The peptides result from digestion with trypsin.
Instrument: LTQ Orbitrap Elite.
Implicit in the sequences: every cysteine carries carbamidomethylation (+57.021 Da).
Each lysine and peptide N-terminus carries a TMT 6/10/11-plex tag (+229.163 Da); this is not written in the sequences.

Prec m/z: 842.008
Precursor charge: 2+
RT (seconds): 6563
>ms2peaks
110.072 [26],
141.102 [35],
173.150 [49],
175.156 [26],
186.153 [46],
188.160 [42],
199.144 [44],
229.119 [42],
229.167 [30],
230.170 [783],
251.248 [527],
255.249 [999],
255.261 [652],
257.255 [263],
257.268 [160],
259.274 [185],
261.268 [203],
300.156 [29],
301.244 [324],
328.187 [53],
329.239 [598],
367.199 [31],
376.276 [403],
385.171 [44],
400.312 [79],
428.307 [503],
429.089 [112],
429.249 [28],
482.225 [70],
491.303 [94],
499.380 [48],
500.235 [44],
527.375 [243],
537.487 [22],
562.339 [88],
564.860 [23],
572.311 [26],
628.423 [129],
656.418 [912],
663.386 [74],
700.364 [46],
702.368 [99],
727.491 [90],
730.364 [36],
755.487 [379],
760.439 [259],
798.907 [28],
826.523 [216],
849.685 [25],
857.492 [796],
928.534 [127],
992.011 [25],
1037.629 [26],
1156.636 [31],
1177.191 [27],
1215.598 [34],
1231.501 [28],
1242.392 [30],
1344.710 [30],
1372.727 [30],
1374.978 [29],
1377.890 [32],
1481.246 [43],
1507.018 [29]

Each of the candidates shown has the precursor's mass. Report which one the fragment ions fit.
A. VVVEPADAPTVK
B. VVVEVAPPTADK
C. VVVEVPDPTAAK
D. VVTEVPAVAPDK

B = VVVEVAPPTADK. How many b and y ions does each candidate match? 6 for A, 15 for B, 8 for C and 4 for D.

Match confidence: confident, 99%
Peak labels:
199.144 → VV internal
229.119 → VE internal
230.170 → cleaved tag
300.156 → EVA internal
301.244 → a1
328.187 → VVE internal
329.239 → b1
367.199 → APPT internal
376.276 → y1
385.171 → PTAD internal
400.312 → a2
428.307 → b2
429.249 → y6²⁺
482.225 → PPTAD internal
491.303 → y2
499.380 → a3
527.375 → b3
562.339 → y3
628.423 → a4
656.418 → b4
663.386 → y4
727.491 → a5
755.487 → b5
760.439 → y5
826.523 → b6
857.492 → y6
928.534 → y7
1156.636 → y9